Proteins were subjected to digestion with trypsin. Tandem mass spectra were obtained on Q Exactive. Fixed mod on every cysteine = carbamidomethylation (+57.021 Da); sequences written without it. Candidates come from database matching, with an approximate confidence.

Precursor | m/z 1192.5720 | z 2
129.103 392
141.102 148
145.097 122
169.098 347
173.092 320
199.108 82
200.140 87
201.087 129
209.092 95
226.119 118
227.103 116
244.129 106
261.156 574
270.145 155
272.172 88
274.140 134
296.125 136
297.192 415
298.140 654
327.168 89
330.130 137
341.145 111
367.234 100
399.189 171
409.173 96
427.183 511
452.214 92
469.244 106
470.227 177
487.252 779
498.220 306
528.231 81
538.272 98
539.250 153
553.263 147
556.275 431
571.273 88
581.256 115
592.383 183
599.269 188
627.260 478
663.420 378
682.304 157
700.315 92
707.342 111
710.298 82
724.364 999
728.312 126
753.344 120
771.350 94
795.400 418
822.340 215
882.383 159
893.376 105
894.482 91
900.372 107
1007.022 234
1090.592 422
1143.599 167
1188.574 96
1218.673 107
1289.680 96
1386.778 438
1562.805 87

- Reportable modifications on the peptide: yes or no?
  Yes, record phosphorylation on S19.

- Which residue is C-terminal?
  Lysine, written K.

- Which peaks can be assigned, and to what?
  {"261.156": "y2 +NK", "487.252": "y4 +PE", "822.340": "y7 +PAS(+79.97)", "893.376": "y8 +A", "1188.574": "y11 +PVV", "173.092": "b2 +TA", "274.140": "b3 +T", "571.273": "b6 +PAE", "700.315": "b7 +E", "771.350": "b8 +A", "1562.805": "b16", "129.103": "y1-H2O", "244.129": "y2-NH3", "469.244": "y4-H2O", "470.227": "y4-NH3", "556.275": "y5-H3PO4", "724.364": "y7-H3PO4", "795.400": "y8-H3PO4", "1090.592": "y11-H3PO4", "1386.778": "y14-H3PO4", "1007.022": "y20-H3PO4++", "553.263": "b6-H2O", "682.304": "b7-H2O", "753.344": "b8-H2O", "882.383": "b9-H2O", "145.097": "a2", "141.102": "internal PA-CO", "169.098": "internal PA", "199.108": "internal TP", "200.140": "internal AK", "201.087": "internal AE", "209.092": "internal EP-H2O", "227.103": "internal EP", "270.145": "internal ATP", "297.192": "internal PAK", "298.140": "internal PAE", "330.130": "internal AEE", "341.145": "internal PEN", "367.234": "internal PVVA", "399.189": "internal TPAE", "427.183": "internal PAEE", "498.220": "internal PAEEA", "592.383": "internal PAKPVV", "627.260": "internal PAEEAE"}

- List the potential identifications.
  * TATPAEEAEPAKPVVAPAS(+79.97)PENK 99%

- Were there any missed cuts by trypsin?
  Count: 0.